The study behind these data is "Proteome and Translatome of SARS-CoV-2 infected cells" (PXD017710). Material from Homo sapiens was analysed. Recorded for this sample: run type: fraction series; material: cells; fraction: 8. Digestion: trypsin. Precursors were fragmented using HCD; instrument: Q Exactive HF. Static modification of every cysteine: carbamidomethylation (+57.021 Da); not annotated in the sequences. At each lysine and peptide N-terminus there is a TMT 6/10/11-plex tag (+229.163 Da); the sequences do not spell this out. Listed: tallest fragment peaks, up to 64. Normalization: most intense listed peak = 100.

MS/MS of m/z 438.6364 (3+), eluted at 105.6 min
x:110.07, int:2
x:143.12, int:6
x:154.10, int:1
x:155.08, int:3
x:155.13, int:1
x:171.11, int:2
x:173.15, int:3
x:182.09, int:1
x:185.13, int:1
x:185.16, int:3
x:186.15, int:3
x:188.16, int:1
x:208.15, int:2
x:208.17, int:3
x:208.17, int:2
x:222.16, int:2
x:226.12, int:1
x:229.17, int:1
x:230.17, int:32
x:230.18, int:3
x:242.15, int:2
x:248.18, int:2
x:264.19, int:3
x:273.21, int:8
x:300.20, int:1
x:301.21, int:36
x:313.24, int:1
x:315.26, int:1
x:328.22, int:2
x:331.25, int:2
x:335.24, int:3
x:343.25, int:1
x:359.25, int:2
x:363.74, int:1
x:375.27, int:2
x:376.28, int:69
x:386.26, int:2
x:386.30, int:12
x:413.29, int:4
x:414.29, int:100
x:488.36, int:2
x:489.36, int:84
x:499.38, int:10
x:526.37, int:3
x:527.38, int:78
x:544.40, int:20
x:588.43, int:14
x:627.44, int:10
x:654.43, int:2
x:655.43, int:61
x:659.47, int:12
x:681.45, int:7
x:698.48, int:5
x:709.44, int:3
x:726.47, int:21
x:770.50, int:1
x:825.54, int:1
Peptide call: LLAQGLIK
Probability correct: 85%
Other contenders: LALQGLIK (prob. 5%)
The order of two neighbouring residues is in doubt.
PTMs: only the fixed ones | Theoretical neutral mass: 1312.8848 Da | Mass error: +2.0 ppm | Cleavages seen: 5 of 7 | Measured neutral mass: 1312.887 Da | Residues whose order the peaks leave open: L2-A3, G5-L6
Marked peaks for the first candidate: [(376.28, "y1 +K"), (489.36, "y2 +I"), (659.47, "y4 +GL"), (343.25, "b1 +L"), (527.38, "b3 +LA"), (655.43, "b4 +Q"), (825.54, "b6 +GL"), (359.25, "y1-NH3"), (770.50, "y5-NH3"), (315.26, "a1"), (499.38, "a3"), (627.44, "a4"), (143.12, "GL-CO internal"), (171.11, "GL internal"), (185.13, "LA internal"), (230.17, "cleaved tag")]